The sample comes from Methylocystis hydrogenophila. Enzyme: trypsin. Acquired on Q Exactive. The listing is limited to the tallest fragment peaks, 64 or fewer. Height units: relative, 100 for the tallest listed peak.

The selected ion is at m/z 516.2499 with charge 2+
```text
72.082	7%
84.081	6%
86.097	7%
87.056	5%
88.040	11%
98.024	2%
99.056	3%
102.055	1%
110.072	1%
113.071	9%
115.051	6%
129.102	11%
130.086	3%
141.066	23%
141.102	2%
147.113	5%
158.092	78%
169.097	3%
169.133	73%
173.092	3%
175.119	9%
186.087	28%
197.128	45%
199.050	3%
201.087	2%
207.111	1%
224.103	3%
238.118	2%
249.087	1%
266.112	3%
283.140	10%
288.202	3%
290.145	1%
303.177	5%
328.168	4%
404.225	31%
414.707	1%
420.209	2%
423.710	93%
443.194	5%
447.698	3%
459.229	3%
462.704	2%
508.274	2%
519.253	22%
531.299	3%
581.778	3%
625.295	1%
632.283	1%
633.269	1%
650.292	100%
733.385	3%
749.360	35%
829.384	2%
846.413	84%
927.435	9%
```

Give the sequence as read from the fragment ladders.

A neutral mass of 1030.485 Da follows from the precursor at m/z 516.2499 with charge 2+.

y ladder as read from the C-terminus, with water plus a proton (19.018) as the base:
y1 175.119: +156.101 = R
y(n) 303.177: +128.058 = a gap that fits Q, or A + G (order open)
y(n) 404.225: +101.048 = T
y(n) 519.253: +115.028 = D
y(n) 650.292: +131.039 = M
y(n) 749.360: +99.068 = V
y(n) 846.413: +97.053 = P
Gap from the last y ion to MH+: 185.08 = a gap that fits A + N, or G + Q (order open)

b fragments, read from the N-terminus, starting with one proton (1.007):
b2 186.087: +185.080 = a gap that fits A + N, or G + Q (order open)
b3 283.140: +97.053 = P

Putting the steps together: [185.080 Da]PVMDT[128.058 Da]R. This is not a full sequence.

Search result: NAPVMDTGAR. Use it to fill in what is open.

185.080 = NA (calculated 185.080)
128.058 = GA (calculated 128.059)
Calculated mass 1030.487 Da; observed 1030.485 Da.

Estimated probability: 99%
Annotation: 175.119 y1; 303.177 y3; 404.225 y4; 519.253 y5; 650.292 y6; 749.360 y7; 846.413 y8; 423.710 y8²⁺; 459.229 y9²⁺; 186.087 b2; 283.140 b3; 632.283 y6-H2O; 633.269 y6-NH3; 829.384 y8-NH3; 414.707 y8-H2O²⁺; 266.112 b3-NH3; 87.056 a1; 158.092 a2; 141.102 int. AP-CO; 169.097 int. AP; 169.133 int. PV-CO; 197.128 int. PV; 328.168 int. PVM; 443.194 int. PVMD; 72.082 Imm-V; 88.040 Imm-D